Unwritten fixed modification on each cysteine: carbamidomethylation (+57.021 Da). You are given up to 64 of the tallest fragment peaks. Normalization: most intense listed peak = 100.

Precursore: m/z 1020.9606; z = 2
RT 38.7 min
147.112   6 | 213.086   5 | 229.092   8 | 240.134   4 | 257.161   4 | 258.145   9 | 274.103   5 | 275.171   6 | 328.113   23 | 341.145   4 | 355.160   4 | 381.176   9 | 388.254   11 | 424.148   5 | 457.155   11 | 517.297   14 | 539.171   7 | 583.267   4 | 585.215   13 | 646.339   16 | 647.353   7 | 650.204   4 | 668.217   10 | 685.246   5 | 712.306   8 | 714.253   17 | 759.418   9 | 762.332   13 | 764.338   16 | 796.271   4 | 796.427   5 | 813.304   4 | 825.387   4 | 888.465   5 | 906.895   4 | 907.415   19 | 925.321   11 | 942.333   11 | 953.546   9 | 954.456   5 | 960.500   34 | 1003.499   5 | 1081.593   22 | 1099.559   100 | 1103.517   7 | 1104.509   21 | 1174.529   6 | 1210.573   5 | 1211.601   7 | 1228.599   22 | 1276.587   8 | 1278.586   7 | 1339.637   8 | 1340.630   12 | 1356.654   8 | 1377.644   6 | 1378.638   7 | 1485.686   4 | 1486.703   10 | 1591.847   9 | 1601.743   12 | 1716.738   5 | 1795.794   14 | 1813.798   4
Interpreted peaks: 147.11 [y(1)], 275.17 [y(2)], 388.25 [y(3)], 517.30 [y(4)], 646.34 [y(5)], 759.42 [y(6)], 888.47 [y(7)], 1099.56 [y(9)], 1228.60 [y(10)], 1356.65 [y(11)], 1485.69 [y(12)], 906.90 [y(15)(2+)], 229.09 [b(3)], 685.25 [b(7)], 813.30 [b(8)], 942.33 [b(9)], 257.16 [y(2)-H2O], 258.15 [y(2)-NH3], 1339.64 [y(11)-NH3], 1795.79 [y(15)-NH3], 424.15 [b(5)-NH3], 539.17 [b(6)-NH3], 668.22 [b(7)-NH3], 796.27 [b(8)-NH3], 925.32 [b(9)-NH3], 213.09 [internal PD], 328.11 [internal PDD], 341.15 [internal EPN], 355.16 [internal QEP], 457.16 [internal PDDE], 583.27 [internal PNEIE], 585.22 [internal PDDEQ], 714.25 [internal PDDEQE], 1340.63 [y(11)-NH3 iso1]
Candidates:
1) GGNPDDEQEPNEIEELQK (90%)
Modified residues: none
Elemental formula: C83H129N23O37
Calculated monoisotopic mass: 2039.8920 Da
Precursor error: +7.2 ppm
Share of listed intensity explained: 59%
Backbone bonds with an ion: 12 of 17

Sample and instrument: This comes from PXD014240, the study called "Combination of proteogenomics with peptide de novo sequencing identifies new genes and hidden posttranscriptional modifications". The sample analysed here came from Sordaria macrospora. Sample details: strain: R19027 (wild type); genotype: wild type; genome: PRJNA391581; material: mycelium; time: 7 days; medium: BMM liquid medium; method: trypsin digestion, pH 8. Protein cleavage by trypsin.